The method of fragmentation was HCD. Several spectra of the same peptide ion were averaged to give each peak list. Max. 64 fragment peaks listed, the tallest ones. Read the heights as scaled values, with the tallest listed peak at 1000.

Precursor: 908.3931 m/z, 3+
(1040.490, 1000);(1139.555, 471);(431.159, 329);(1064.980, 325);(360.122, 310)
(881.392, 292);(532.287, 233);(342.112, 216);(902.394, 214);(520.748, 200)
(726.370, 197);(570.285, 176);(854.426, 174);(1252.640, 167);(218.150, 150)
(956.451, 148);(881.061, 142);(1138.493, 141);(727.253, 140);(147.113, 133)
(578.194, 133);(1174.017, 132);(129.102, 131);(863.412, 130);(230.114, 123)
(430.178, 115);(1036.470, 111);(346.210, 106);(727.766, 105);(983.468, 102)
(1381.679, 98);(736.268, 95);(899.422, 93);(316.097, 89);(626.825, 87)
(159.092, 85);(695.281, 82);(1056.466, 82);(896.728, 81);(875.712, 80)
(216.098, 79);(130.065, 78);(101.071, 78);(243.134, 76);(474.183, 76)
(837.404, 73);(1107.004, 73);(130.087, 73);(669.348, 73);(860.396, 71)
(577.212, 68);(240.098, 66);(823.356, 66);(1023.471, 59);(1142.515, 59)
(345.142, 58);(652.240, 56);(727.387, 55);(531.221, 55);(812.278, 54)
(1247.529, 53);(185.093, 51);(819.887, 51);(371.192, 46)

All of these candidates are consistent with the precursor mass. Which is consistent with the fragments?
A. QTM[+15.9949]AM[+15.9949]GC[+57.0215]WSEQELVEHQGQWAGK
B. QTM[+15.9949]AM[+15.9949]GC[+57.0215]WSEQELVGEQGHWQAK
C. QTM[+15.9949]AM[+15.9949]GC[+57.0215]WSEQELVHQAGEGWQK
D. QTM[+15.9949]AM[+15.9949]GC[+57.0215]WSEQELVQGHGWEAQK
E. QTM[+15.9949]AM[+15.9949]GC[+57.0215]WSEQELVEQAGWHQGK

B; QTM[+15.9949]AM[+15.9949]GC[+57.0215]WSEQELVGEQGHWQAK. b and y ions matched: 19 for A, 26 for B, 19 for C, 20 for D and 19 for E.

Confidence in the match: very high
Annotated peaks:
101.071: a1
129.102: y1-H2O
130.087: y1-NH3
147.113: y1
159.092: imm(W)
218.150: y2
230.114: b2
243.134: internal EL
345.142: internal SEQ
346.210: y3
360.122: b3-NH3
371.192: internal QEL
430.178: b4-H2O
431.159: b4-NH3
474.183: internal SEQE
520.748: y9²⁺
531.221: b5-CH4SO
532.287: y4
570.285: y10²⁺
577.212: b5-H2O
578.194: b5-NH3
626.825: y11²⁺
652.240: b6
669.348: y5
726.370: y6
812.278: b7
819.887: y14²⁺
837.404: y7-NH3
854.426: y7
863.412: y15²⁺
902.394: parent-H2O³⁺
956.451: y16²⁺
983.468: y8
1023.471: y9-NH3
1036.470: y17²⁺
1040.490: y9
1056.466: y18-NH3²⁺
1064.980: y18²⁺
1138.493: y19²⁺
1139.555: y10
1174.017: y20²⁺
1247.529: y21²⁺
1252.640: y11
1381.679: y12